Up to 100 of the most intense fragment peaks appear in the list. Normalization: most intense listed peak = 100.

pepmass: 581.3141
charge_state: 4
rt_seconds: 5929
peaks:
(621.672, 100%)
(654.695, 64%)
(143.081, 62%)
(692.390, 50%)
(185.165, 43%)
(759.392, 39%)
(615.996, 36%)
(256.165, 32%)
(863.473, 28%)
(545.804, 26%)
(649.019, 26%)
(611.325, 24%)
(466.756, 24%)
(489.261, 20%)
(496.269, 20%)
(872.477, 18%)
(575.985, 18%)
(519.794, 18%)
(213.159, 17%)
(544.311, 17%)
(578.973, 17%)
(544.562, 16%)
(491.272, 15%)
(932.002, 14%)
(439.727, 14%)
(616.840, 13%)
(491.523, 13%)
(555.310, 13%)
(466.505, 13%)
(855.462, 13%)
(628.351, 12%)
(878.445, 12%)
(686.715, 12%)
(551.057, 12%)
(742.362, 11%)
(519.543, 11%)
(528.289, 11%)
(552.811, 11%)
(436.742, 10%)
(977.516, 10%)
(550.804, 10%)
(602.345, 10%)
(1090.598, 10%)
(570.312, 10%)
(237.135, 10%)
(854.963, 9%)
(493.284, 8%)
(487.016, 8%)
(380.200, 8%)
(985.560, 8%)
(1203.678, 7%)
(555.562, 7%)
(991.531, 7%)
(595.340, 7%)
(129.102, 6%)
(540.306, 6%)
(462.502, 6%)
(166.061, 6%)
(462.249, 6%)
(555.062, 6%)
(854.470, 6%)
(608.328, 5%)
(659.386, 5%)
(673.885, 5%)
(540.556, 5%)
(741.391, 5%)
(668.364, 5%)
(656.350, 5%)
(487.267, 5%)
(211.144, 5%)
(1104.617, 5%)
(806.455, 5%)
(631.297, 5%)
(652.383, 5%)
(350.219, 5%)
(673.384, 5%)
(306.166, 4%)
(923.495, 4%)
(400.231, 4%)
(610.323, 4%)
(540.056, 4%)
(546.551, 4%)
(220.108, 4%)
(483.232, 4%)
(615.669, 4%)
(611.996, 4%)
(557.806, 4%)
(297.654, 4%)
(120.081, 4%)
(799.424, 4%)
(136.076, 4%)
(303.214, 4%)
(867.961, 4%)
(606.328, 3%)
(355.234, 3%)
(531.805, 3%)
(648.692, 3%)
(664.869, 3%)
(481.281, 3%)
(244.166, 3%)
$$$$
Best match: unknown

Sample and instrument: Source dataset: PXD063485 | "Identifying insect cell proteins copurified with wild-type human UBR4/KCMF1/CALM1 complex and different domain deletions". Material from Trichoplusia ni was analysed. Sample details: strain: High Five cells; material: purified recombinant human UBR4/KCMF1/CALM1 complex with copurified insect proteins; extract: HisTrap affinity and size-exclusion purification. Digest: trypsin. Instrument and fragmentation method: Orbitrap Exploris 480, HCD.